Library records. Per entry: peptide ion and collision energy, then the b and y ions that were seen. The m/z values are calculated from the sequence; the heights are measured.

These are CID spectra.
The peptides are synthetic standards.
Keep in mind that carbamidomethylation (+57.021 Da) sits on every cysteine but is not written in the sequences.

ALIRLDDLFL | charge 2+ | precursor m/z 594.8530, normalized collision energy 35
185.128 1 b2+
279.170 23 y2+
298.213 1 b3+
392.254 2 y3+
399.229 1 b7++
454.314 3 b4+
455.771 7 b8++
502.792 1 y8++
507.281 3 y4+
529.306 100 b9++
559.334 1 y9++
567.398 2 b5+
622.308 1 y5+
682.425 7 b6+
735.392 1 y6+
797.452 7 b7+
891.493 2 y7+
910.536 67 b8+
1004.578 3 y8+
1057.604 24 b9+

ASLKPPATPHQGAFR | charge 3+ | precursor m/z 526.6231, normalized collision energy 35
159.076 1 b2+
175.119 2 y1+
197.116 1 y3++
249.158 1 b5++
272.160 2 b3+
289.656 1 y5++
297.684 1 b6++
322.187 1 y2+
333.203 1 b7++
358.185 4 y6++
383.727 2 b8++
400.255 2 b4+
406.712 24 y7++
432.253 1 b9++
450.246 13 y4+
457.236 2 y8++
497.308 6 b5+
500.782 12 b10++
541.281 6 y10++
564.812 5 b11++
578.305 11 y5+
589.807 100 y11++
593.322 2 b12++
594.361 3 b6+
653.854 6 y12++
665.398 2 b7+
702.375 3 b14++
710.396 3 y13++
715.363 3 y6+
753.912 1 y14++
766.446 9 b8+
812.416 4 y7+
863.499 1 b9+
913.464 1 y8+
984.501 1 y9+
1000.557 1 b10+
1081.554 1 y10+
1128.616 1 b11+
1178.607 1 y11+

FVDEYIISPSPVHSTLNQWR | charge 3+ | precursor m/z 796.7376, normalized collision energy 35
245.132 1 y3++
247.144 2 b2+
302.154 1 y4++
361.198 3 y2+
362.171 12 b3+
409.219 2 y6++
489.257 2 y3+
491.214 5 b4+
521.265 3 y8++
603.300 3 y4+
619.325 7 y10++
654.277 13 b5+
662.841 3 y11++
711.368 80 y12++
716.384 3 y5+
754.884 100 y13++
767.361 23 b6+
811.426 72 y14++
817.432 2 y6+
867.968 47 y15++
880.445 22 b7+
893.457 1 b16++
904.464 3 y7+
949.500 27 y16++
950.478 20 b17++
967.477 12 b8+
1014.021 3 y17++
1014.507 9 b18++
1041.522 2 y8+
1064.530 2 b9+
1121.069 1 y19++
1140.591 1 y9+
1248.615 1 b11+
1347.683 1 b12+
1421.728 1 y12+
1484.742 1 b13+

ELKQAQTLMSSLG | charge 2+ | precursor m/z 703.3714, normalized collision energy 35
243.134 3 b2+
276.155 8 y3+
349.695 1 b6++
363.187 31 y4+
371.229 6 b3+
400.219 2 b7++
456.761 10 b8++
494.228 49 y5+
499.287 10 b4+
522.281 18 b9++
565.797 14 b10++
570.325 19 b5+
582.308 37 y11++
607.312 26 y6+
609.313 21 b11++
638.850 8 y12++
665.855 100 b12++
708.360 5 y7+
799.431 17 b7+
836.418 20 y8+
907.455 8 y9+
912.515 53 b8+
1035.514 13 y10+
1043.555 67 b9+
1130.587 22 b10+
1163.609 10 y11+
1217.620 13 b11+
1276.693 1 y12+

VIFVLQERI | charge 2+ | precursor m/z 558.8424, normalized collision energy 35
213.160 19 b2+
288.203 4 y2+
360.228 20 b3+
379.232 1 y6++
417.246 18 y3+
452.766 32 y7++
459.297 26 b4+
493.295 100 b8++
509.308 5 y8++
545.304 43 y4+
572.381 15 b5+
658.388 39 y5+
700.439 8 b6+
757.457 23 y6+
829.482 4 b7+
904.525 72 y7+
985.583 6 b8+
1017.609 1 y8+

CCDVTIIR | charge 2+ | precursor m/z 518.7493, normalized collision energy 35
175.119 12 y1+
251.671 1 y4++
288.203 24 y2+
301.205 1 y5++
321.069 26 b2+
401.287 22 y3+
436.096 26 b3+
438.734 4 y7++
502.335 86 y4+
535.164 15 b4+
601.403 34 y5+
636.212 4 b5+
716.430 100 y6+
749.296 3 b6+
862.380 7 b7+
876.461 7 y7+

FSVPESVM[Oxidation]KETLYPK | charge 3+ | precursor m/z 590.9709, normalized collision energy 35
204.118 1 y3++
235.108 3 b2+
244.166 1 y2+
311.184 1 y5++
334.176 1 b3+
375.705 1 y6++
407.229 1 y3+
431.229 1 b4+
513.270 9 y8++
520.313 1 y4+
560.271 1 b5+
562.805 2 y9++
575.776 1 b10++
606.321 2 y10++
621.361 1 y5+
626.300 1 b11++
647.304 1 b6+
670.842 1 y11++
682.842 1 b12++
719.368 100 y12++
746.372 1 b7+
750.403 1 y6+
764.374 1 b13++
768.903 27 y13++
812.419 9 y14++
812.900 9 b14++
878.498 1 y7+
893.407 1 b8+
1021.502 1 b9+
1025.534 1 y8+
1124.602 1 y9+
1150.545 1 b10+
1211.634 1 y10+

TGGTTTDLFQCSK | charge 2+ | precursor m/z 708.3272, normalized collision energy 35
216.098 3 b3+
234.145 8 y2+
317.146 13 b4+
391.697 4 y6++
394.175 45 y3+
418.193 7 b5+
449.210 3 y7++
499.734 2 y8++
519.241 10 b6+
522.234 59 y4+
550.258 8 y9++
600.782 19 y10++
629.293 18 y11++
634.268 30 b7+
657.803 14 y12++
669.302 95 y5+
747.352 16 b8+
782.387 44 y6+
894.420 17 b9+
897.413 73 y7+
998.461 100 y8+
1022.479 18 b10+
1099.509 59 y9+
1182.510 6 b11+
1200.557 10 y10+
1257.578 5 y11+
1269.542 10 b12+

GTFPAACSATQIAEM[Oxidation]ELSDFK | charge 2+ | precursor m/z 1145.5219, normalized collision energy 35
403.198 1 b4+
409.208 4 y3+
474.235 3 b5+
496.240 24 y4+
545.272 7 b6+
609.324 11 y5+
705.302 6 b7+
714.340 1 y12++
738.367 19 y6+
792.334 5 b8+
793.374 3 y14++
863.372 8 b9+
873.390 3 y15++
885.402 25 y7+
908.908 3 y16++
964.419 11 b10+
1014.445 49 y8+
1085.482 100 y9+
1092.478 25 b11+
1117.011 4 y20++
1198.566 60 y10+
1205.562 20 b12+
1276.599 13 b13+
1326.625 31 y11+
1405.642 11 b14+
1427.672 49 y12+
1498.709 20 y13+
1552.677 7 b15+
1585.741 38 y14+
1681.720 7 b16+
1745.772 38 y15+
1794.804 13 b17+
1816.809 17 y16+
1881.836 7 b18+
1887.846 5 y17+
1984.899 2 y18+
1996.863 17 b19+

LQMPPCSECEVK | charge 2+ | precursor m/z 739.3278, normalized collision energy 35
242.150 17 b2+
246.181 1 y2+
373.190 18 b3+
376.168 1 y6++
456.184 1 y7++
470.243 3 b4+
504.710 6 y8++
535.254 2 y4+
553.236 60 y9++
567.296 9 b5+
618.757 44 y10++
664.297 8 y5+
682.786 3 y11++
727.327 4 b6+
751.329 2 y6+
814.359 1 b7+
911.360 3 y7+
943.401 2 b8+
1008.412 10 y8+
1103.432 1 b9+
1105.465 100 y9+
1232.474 2 b10+
1236.506 29 y10+
1331.543 4 b11+